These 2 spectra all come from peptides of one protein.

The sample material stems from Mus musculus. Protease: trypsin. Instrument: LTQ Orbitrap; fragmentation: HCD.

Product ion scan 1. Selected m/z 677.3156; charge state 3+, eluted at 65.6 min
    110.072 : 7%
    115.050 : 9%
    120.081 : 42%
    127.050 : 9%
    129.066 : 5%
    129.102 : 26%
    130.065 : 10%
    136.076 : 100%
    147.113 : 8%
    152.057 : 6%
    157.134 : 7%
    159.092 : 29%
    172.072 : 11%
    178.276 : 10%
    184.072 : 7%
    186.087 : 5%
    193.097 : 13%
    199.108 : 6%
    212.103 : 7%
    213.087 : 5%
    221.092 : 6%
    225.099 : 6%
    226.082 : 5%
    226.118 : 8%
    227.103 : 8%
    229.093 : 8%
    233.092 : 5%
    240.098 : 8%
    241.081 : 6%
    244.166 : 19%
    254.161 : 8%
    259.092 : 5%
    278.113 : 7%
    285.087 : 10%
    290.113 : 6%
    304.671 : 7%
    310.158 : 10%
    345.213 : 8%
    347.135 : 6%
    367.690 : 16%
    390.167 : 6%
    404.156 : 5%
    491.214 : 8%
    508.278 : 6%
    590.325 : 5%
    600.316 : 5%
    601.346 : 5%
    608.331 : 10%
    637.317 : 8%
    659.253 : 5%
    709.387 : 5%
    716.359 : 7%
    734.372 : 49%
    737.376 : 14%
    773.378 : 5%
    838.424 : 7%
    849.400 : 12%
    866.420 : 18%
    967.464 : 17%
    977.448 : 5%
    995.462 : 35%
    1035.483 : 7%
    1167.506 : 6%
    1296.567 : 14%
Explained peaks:
136.08 imm Y
734.37 y6
995.46 b6
159.09 imm W
129.10 y1-H2O
244.17 y2
866.42 b5
967.46 a6
367.69 y6++
737.38 b4
1296.57 b8
849.40 y7
310.16 y5-H2O++
608.33 b3
254.16 b2
345.21 y3
227.10 int PE
147.11 y1
491.21 int PEYT
637.32 y5
1035.48 y8
716.36 y6-H2O
304.67 b3++
838.42 a5
241.08 int EE-H2O
199.11 int TP
508.28 y4
390.17 int PEY
977.45 b6-H2O
590.33 b3-H2O
213.09 int DP
259.09 int EE
Candidate sequences: {"RPK(+226.08)EEEWDPEYTPK": "high, 90%"}

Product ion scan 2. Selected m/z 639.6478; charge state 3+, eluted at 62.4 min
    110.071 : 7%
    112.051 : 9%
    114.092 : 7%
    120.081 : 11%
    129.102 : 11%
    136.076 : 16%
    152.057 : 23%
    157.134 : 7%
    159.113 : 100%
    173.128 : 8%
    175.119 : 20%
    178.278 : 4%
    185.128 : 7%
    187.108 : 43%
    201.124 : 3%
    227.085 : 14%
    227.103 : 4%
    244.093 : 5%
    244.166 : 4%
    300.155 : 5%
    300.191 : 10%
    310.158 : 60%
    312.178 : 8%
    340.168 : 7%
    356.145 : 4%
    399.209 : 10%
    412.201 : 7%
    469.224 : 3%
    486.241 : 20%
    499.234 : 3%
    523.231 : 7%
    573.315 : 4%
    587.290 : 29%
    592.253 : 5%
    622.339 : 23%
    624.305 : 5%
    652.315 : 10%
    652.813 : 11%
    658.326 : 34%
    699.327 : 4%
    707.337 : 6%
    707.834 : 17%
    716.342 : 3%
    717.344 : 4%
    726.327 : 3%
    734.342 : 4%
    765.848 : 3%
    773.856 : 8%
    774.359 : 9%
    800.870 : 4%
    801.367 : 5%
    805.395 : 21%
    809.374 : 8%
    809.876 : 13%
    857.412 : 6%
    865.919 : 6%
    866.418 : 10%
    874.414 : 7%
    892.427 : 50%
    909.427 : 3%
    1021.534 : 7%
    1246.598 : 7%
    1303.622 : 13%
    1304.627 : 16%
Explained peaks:
159.11 a2
892.43 y8
187.11 b2
658.33 y6
587.29 y5
805.40 y7
175.12 y1
486.24 y4
707.83 b12-NH3++
1304.63 y10 isotope
1303.62 y10
809.88 y13++ isotope
652.81 y10++ isotope
120.08 imm F
866.42 y14++ isotope
399.21 y3
652.32 y10++
300.19 b3
774.36 y12++ isotope
312.18 y2
773.86 y12++
809.37 y13++
110.07 imm H
157.13 int LA-CO
185.13 int LA
412.20 int GK(+226.08)
874.41 y8-H2O
1246.60 y9
865.92 y14++
300.16 int LAD
244.09 int DQ
499.23 int GK(+226.08)S
Candidate sequences: {"SVLADQGK(+226.08)SFATSSHR": "high, 90%"}

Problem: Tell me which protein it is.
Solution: Bcl-2-associated transcription factor 1 (Bclaf1, Q8K019).

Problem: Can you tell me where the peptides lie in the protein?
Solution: SVLADQGKSFATSSHR (412-427), RPKEEEWDPEYTPK (828-841).

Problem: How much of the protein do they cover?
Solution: Covered residues: 30/919 (3%).